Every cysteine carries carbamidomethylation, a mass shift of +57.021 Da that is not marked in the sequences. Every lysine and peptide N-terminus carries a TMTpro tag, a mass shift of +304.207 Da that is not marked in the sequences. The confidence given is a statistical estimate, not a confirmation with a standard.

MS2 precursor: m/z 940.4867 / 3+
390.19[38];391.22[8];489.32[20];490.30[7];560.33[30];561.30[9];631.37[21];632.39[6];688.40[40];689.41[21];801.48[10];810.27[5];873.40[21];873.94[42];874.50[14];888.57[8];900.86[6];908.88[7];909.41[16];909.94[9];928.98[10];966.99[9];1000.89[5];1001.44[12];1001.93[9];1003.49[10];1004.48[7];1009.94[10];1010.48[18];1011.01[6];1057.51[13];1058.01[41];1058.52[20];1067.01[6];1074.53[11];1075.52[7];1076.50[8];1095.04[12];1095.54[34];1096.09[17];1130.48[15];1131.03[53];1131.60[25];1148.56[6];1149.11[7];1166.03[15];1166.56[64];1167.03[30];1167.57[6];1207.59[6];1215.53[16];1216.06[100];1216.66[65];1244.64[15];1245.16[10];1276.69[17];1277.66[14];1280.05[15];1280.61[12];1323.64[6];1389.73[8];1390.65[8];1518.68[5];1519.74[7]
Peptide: GVN[-17.0265]GAENFSIIENLADSLGAAVGASR
Estimated confidence: low, 45%
Also possible: GVNGAEN[-17.0265]FSIIENLADSLGAAVGASR - very low, 25%
The fragments leave the site open.
Precursor neutral mass: 2818.438 Da
Interpreted peaks under the best match: y4 = 390.19, y5 = 489.32, y6 = 560.33, y7 = 631.37, y8 = 688.40, y9 = 801.48, y10 = 888.57, y11 = 1003.49, y12 = 1074.53, y23++ = 1131.60, b8 = 1076.50, b10 = 1276.69, b11 = 1389.73, b12 = 1518.68, b14++ = 873.94, b15++ = 909.41, b17++ = 1010.48, b19++ = 1095.54, b20++ = 1131.03, b21++ = 1166.56, b22++ = 1216.06, b24++ = 1280.05, b25++ = 1323.64, y12-NH3 or b18-H2O++ = 1057.51, b8-H2O or y21-H2O++ = 1058.52, y4 13C = 391.22, y5 13C = 490.30, y6 13C = 561.30, y7 13C = 632.39, y8 13C = 689.41, y11 13C = 1004.48, y12 13C = 1075.52, b10 13C = 1277.66, b11 13C = 1390.65

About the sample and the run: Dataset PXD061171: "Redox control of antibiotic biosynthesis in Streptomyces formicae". Source species: Streptomyces formicae. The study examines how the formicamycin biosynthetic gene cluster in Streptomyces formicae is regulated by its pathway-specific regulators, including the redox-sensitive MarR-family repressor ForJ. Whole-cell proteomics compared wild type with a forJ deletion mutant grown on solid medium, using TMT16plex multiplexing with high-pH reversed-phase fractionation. Experimental condition: material: whole-cell biomass; medium: SFM agar; time: 5 days growth. Enzyme used for proteolysis: trypsin. The fragmentation method was CID, and the measurements were made on Orbitrap Eclipse. Expect fragment mass errors of up to 0.5 m/z.